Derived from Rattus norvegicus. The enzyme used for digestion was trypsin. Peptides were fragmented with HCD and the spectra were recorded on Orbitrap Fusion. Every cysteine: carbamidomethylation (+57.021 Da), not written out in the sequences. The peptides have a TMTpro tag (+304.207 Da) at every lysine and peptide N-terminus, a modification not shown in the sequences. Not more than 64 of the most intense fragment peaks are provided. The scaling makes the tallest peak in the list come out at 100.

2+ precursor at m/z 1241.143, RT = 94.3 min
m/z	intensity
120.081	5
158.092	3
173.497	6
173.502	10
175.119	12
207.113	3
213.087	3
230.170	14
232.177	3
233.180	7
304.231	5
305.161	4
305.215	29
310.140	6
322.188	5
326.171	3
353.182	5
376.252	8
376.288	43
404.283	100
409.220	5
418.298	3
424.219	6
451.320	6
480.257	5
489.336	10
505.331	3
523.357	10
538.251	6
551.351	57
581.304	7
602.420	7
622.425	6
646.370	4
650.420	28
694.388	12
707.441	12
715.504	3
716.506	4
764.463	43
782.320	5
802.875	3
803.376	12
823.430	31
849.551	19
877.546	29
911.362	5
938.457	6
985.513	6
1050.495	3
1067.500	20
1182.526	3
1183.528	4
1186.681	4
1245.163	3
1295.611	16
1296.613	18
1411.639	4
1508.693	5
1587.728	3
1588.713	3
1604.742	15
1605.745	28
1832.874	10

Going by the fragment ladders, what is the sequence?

The precursor is at m/z 1241.143, its charge is 2+, and its neutral mass is 2480.271 Da.

y series from the C-terminal end, starting value H2O + H+ (19.018):
y1 175.119: +156.101 = R
y2 322.188: +147.069 = F
y3 409.220: +87.032 = S
y4 480.257: +71.037 = A
y5 581.304: +101.047 = T
y6 694.388: +113.084 = L/I
y7 823.430: +129.042 = E
y8 938.457: +115.027 = D
y9 1067.500: +129.043 = E
y10 1182.526: +115.026 = D
y11 1295.611: +113.085 = L/I
y? 1604.742: +309.131 = a gap, not read here
From the last y ion up to MH+: 876.54 = a gap, not read here

Stepping through the b ions from the N-terminus, beginning from a proton (1.007):
b1 404.283: +403.276 = V with the terminal +304.21
b2 551.351: +147.068 = F
b3 650.420: +99.069 = V
b4 707.441: +57.021 = G
b5 764.463: +57.022 = G
b6 877.546: +113.083 = L/I
b? 1186.681: +309.135 = a gap, not read here

These singly charged ions give only part of the sequence: VFVGGL<gap 309.135>LDEDELTASFR. L = Leu or Ile.

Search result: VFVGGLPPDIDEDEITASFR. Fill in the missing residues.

PPD weighs 309.132, for the gap of 309.135.
Calculated mass 2480.276 Da; observed 2480.271 Da.

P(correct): 99%
Identified fragments: 120.081 is immonium F | 158.092 is y1-NH3 | 175.119 is y1 | 213.087 is internal-PD | 305.161 is y2-NH3 | 305.215 is whole tag | 310.140 is internal-PPD | 322.188 is y2 | 326.171 is internal-PDI | 376.288 is a1 | 404.283 is b1 | 409.220 is y3 | 480.257 is y4 | 523.357 is a2 | 538.251 is internal-PPDID | 551.351 is b2 | 581.304 is y5 | 622.425 is a3 | 650.420 is b3 | 694.388 is y6 | 707.441 is b4 | 764.463 is b5 | 802.875 is y14(2+) | 823.430 is y7 | 849.551 is a6 | 877.546 is b6 | 938.457 is y8 | 1067.500 is y9 | 1182.526 is y10 | 1183.528 is y10 13C | 1186.681 is b9 | 1295.611 is y11 | 1296.613 is y11 13C | 1587.728 is y14-NH3 | 1604.742 is y14 | 1605.745 is y14 13C